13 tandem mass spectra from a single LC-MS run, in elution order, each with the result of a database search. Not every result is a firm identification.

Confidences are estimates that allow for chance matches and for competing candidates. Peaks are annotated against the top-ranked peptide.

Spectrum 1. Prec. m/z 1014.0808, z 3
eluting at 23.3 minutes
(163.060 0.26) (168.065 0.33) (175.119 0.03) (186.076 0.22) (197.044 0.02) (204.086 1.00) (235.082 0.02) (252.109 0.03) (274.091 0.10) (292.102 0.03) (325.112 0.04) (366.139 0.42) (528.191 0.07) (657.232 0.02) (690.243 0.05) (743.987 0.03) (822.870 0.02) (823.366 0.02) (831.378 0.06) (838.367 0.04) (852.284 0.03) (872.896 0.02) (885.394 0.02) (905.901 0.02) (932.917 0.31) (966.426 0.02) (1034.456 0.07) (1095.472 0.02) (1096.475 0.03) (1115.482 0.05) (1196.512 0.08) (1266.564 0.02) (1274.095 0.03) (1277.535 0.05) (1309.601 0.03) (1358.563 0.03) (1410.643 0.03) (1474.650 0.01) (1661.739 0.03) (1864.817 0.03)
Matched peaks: 175.119 y(1), 838.367 y(6), 966.426 y(7), 1095.472 y(8), 1196.512 y(9), 1309.601 y(10), 1410.643 y(11), 252.109 b(2), 235.082 b(2)-NH3, 168.065 oxonium HexNAc-2H2O, 186.076 oxonium HexNAc-H2O, 204.086 oxonium HexNAc, 366.139 oxonium HexHexNAc, 528.191 oxonium Hex2HexNAc, 743.987 Y3(3+), 831.378 Y0(2+), 932.917 Y1(2+), 1115.482 Y3(2+), 1277.535 Y5(2+), 1661.739 Y0, 1864.817 Y1
Peptide call: NHTITEQPMC[Carbamidomethyl]FQR, glycosylated (about 1378 Da of glycan, composition uncertain)
Est. probability: 90%
Next best: nothing close

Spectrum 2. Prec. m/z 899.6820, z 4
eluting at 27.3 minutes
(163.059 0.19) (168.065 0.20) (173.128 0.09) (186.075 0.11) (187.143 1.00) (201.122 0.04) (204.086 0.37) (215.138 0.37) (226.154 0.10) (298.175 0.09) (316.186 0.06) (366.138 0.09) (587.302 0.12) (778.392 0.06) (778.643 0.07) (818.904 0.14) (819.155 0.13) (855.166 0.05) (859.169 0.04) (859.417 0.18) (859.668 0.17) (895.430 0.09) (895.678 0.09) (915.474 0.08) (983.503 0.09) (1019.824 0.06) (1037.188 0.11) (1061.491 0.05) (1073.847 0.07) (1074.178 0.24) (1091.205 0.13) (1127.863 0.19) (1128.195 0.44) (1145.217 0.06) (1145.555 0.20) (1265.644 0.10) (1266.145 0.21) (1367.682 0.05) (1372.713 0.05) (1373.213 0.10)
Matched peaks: none made
Peptide call: not identified

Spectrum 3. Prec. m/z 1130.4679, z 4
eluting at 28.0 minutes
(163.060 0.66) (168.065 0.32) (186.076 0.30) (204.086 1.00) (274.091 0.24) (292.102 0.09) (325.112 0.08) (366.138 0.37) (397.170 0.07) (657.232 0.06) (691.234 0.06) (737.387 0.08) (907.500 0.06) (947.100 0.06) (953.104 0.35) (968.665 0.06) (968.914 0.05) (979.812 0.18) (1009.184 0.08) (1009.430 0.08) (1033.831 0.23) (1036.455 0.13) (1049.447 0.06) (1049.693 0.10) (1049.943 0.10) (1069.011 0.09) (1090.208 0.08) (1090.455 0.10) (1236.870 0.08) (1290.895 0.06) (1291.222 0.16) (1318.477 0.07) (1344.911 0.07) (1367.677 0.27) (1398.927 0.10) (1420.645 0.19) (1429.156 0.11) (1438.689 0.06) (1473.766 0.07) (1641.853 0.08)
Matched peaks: none made
Peptide call: unknown

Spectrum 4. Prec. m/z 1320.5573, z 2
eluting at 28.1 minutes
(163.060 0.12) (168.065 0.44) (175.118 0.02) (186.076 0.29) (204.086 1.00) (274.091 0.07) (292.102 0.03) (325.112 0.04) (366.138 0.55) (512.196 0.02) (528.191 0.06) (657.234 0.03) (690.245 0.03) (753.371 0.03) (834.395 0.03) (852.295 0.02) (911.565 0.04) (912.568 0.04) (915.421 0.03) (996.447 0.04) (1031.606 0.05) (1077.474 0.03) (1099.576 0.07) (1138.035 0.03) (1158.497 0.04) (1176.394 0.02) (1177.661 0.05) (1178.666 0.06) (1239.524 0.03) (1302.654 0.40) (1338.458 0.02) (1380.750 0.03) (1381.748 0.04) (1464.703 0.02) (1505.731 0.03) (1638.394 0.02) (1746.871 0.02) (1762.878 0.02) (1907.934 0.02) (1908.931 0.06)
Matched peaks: none made
Peptide call: unassigned

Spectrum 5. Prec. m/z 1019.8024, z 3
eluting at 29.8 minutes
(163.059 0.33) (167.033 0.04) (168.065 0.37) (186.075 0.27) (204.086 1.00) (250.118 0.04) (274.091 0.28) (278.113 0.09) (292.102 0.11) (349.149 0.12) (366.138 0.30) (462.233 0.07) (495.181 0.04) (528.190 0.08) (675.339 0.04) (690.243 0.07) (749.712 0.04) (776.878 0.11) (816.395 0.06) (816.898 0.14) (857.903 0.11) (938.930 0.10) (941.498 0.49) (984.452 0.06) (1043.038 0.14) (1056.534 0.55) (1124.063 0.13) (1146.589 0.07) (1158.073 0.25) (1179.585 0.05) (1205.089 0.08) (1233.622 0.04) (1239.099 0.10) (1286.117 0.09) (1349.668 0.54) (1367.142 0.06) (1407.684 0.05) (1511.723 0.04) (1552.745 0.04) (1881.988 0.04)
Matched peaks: 278.113 b(2), 349.149 b(3), 462.233 b(4), 250.118 a(2), 168.065 oxonium HexNAc-2H2O, 186.075 oxonium HexNAc-H2O, 204.086 oxonium HexNAc, 366.138 oxonium HexHexNAc, 528.190 oxonium Hex2HexNAc, 749.712 Y3(3+), 941.498 Y1(2+), 1043.038 Y2(2+), 1124.063 Y3(2+), 1205.089 Y4(2+), 1286.117 Y5(2+), 1881.988 Y1
Peptide call: NYAIIKPIGFNETAK carrying about 1378 Da of N-glycan of unsettled composition
Est. probability: 90%
Next best: nothing close

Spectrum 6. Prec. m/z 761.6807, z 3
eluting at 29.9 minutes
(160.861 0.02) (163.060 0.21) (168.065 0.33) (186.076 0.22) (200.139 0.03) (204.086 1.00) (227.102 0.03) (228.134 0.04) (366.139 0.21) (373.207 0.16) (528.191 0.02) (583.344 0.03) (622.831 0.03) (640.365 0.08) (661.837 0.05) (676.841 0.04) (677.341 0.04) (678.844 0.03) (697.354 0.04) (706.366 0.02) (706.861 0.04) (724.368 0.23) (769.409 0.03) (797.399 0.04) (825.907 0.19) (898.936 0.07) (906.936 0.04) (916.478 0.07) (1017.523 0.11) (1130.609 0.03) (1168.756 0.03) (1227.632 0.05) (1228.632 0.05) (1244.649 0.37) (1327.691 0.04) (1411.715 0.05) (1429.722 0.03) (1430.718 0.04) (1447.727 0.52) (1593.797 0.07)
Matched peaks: 373.207 y(3), 583.344 y(5), 640.365 y(6), 769.409 y(7), 916.478 y(8), 1017.523 y(9), 1130.609 y(10), 228.134 b(2), 200.139 a(2), 168.065 oxonium HexNAc-2H2O, 186.076 oxonium HexNAc-H2O, 204.086 oxonium HexNAc, 366.139 oxonium HexHexNAc, 528.191 oxonium Hex2HexNAc, 622.831 Y0(2+), 724.368 Y1(2+), 797.399 Y1+Fuc(2+), 825.907 Y2(2+), 898.936 Y2+Fuc(2+), 906.936 Y3(2+), 1244.649 Y0, 1447.727 Y1, 1593.797 Y1+Fuc, 227.102 internal-PE
Peptide call: N[Glycan:HexNAc2Hex3Fuc1]LTFEGPLPEK
Est. probability: 90%
Next best: nothing close
Error: +0.1 ppm
Order not fixed by the main ion series: P7-L8, P9-K11

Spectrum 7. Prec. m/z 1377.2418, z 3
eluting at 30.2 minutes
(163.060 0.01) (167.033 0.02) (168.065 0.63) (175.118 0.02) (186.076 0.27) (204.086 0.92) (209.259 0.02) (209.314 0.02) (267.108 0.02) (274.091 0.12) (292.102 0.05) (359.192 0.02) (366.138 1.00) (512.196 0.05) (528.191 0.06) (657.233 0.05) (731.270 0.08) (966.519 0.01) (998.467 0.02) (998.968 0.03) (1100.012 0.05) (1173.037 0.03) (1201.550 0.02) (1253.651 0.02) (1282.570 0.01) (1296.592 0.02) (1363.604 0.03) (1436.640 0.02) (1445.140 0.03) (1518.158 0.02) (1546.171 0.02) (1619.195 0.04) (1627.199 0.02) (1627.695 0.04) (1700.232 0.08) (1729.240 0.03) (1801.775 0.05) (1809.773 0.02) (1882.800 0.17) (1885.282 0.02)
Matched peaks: none made
Peptide call: unidentified

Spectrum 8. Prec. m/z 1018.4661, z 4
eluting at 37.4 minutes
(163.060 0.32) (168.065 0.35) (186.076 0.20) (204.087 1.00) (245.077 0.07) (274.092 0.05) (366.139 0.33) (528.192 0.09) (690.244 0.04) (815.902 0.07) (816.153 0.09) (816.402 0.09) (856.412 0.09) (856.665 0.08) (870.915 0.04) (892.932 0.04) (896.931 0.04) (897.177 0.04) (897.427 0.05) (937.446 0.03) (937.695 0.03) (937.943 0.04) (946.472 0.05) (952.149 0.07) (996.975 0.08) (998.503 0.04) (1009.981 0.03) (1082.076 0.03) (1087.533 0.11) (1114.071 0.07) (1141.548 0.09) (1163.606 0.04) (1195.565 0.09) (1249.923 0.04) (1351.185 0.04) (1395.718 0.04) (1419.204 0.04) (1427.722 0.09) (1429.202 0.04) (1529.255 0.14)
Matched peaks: none made
Peptide call: no reliable match

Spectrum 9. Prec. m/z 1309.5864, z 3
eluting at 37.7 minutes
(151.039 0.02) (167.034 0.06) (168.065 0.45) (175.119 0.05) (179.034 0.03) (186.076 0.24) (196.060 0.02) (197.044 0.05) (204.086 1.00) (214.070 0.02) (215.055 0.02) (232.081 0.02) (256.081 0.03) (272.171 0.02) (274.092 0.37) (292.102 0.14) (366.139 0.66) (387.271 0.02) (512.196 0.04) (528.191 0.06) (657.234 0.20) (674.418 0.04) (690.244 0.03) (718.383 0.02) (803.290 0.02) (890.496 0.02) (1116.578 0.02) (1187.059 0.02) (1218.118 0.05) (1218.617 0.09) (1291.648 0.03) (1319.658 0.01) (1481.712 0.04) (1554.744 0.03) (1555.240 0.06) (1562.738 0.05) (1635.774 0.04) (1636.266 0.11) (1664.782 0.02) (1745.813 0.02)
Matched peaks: 175.119 y(1), 387.271 y(3), 674.418 y(6), 890.496 y(8), 168.065 oxonium HexNAc-2H2O, 186.076 oxonium HexNAc-H2O, 204.086 oxonium HexNAc, 274.092 oxonium NeuAc-H2O, 292.102 oxonium NeuAc, 366.139 oxonium HexHexNAc, 512.196 oxonium HexHexNAcFuc, 528.191 oxonium Hex2HexNAc, 657.234 oxonium HexHexNAcNeuAc, 1116.578 Y0(2+), 1218.118 Y1(2+), 1319.658 Y2(2+), 1481.712 Y4(2+), 1562.738 Y5(2+), 1218.617 Y1(2+) M+1
Peptide call: LDAPTNLQFVN[Glycan:HexNAc3Hex4Fuc1NeuAc1]ETDSTVLVR
Est. probability: 90%
Next best: nothing close
Error: -2.2 ppm
Order not fixed by the main ion series: L1-E12, T13-D14, S15-V17, L18-V19

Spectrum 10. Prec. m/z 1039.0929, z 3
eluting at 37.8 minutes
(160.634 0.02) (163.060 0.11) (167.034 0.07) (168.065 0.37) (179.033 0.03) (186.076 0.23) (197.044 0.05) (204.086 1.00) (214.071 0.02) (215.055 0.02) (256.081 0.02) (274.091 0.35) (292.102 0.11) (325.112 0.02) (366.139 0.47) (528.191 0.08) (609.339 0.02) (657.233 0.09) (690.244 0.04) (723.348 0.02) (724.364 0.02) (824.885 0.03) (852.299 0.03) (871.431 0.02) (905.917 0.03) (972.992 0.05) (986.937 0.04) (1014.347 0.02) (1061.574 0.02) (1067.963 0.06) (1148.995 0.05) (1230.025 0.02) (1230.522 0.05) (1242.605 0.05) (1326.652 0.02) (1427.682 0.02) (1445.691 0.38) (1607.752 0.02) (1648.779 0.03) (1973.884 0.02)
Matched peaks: 609.339 y(4), 724.364 y(5), 871.431 y(6), 168.065 oxonium HexNAc-2H2O, 186.076 oxonium HexNAc-H2O, 204.086 oxonium HexNAc, 274.091 oxonium NeuAc-H2O, 292.102 oxonium NeuAc, 366.139 oxonium HexHexNAc, 528.191 oxonium Hex2HexNAc, 657.233 oxonium HexHexNAcNeuAc, 723.348 Y1(2+), 824.885 Y2(2+), 905.917 Y3(2+), 986.937 Y4(2+), 1067.963 Y5(2+), 1242.605 Y0, 1445.691 Y1, 1648.779 Y2
Peptide call: GN[Glycan:HexNAc3Hex6NeuAc1]LSFDWYIK
Est. probability: 90%
Next best: nothing close
Error: -0.5 ppm
Order not fixed by the main ion series: G1-S4, W7-K10

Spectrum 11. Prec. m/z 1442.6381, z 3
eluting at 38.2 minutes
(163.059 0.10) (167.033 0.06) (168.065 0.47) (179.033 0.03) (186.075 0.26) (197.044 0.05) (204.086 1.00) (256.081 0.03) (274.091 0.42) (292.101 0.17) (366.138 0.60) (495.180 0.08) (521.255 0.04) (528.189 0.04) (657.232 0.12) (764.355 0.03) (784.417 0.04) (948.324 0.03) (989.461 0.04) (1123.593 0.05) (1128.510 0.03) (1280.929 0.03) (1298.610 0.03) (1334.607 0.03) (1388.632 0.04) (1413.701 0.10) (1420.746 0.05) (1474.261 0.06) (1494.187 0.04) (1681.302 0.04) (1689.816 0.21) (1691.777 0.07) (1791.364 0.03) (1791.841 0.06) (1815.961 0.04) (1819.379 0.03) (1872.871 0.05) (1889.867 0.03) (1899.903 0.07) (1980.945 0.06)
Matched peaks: none made
Peptide call: no reliable match

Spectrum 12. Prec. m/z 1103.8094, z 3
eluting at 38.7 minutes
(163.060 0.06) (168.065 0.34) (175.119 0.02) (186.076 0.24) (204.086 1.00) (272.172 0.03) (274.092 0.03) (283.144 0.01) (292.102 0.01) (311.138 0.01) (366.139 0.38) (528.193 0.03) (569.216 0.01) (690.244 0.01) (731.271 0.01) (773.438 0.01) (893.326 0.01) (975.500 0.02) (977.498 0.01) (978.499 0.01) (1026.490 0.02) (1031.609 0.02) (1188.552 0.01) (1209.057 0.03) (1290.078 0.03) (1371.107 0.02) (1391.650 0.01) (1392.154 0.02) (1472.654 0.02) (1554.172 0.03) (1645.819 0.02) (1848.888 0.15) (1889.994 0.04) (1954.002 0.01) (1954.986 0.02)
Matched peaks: 773.438 y(7), 975.500 y(9), 311.138 b(2), 283.144 a(2), 168.065 oxonium HexNAc-2H2O, 186.076 oxonium HexNAc-H2O, 204.086 oxonium HexNAc, 366.139 oxonium HexHexNAc, 528.193 oxonium Hex2HexNAc, 1026.490 Y2(2+), 1188.552 Y4(2+), 1645.819 Y0, 1848.888 Y1
Peptide call: YFFNVSDEAALLEK with an N-glycan of about 1664 Da, composition not settled
Est. probability: 90%
Next best: nothing close

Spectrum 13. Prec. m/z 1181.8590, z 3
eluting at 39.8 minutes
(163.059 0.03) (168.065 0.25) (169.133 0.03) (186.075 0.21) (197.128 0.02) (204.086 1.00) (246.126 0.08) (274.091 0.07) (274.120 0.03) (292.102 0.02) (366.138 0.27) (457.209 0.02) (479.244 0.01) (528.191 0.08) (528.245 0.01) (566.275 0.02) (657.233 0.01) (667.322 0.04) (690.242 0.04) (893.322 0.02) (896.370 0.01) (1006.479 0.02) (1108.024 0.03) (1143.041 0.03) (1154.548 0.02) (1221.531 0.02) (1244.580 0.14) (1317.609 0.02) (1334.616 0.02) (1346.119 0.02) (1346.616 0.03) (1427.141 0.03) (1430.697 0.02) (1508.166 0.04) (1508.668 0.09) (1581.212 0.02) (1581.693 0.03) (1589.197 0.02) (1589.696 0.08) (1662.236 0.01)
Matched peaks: 479.244 y(5), 566.275 y(6), 667.322 y(7), 1006.479 y(19)(2+), 274.120 b(2), 1221.531 b(10), 1334.616 b(11), 246.126 a(2), 168.065 oxonium HexNAc-2H2O, 186.075 oxonium HexNAc-H2O, 204.086 oxonium HexNAc, 366.138 oxonium HexHexNAc, 528.191 oxonium Hex2HexNAc, 1143.041 Y0(2+), 1244.580 Y1(2+), 1346.119 Y2(2+), 1427.141 Y3(2+), 1508.166 Y4(2+), 1589.197 Y5(2+), 169.133 internal-PV-CO, 197.128 internal-PV, 457.209 internal-PVME, 528.245 internal-PVMEA, 1346.616 Y2(2+) M+1, 1508.668 Y4(2+) M+1, 1589.696 Y5(2+) M+1
Peptide call: C[Carbamidomethyl]IPVMEAQEYIANVTSSSSAK with an N-glycan of about 1257 Da, composition not settled, taking the precursor as the M+1 isotope peak
Est. probability: 90%
Next best: nothing close

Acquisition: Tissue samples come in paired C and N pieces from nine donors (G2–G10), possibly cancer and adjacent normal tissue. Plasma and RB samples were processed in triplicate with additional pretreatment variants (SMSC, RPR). Protease for the digest: trypsin. Fragmented by HCD.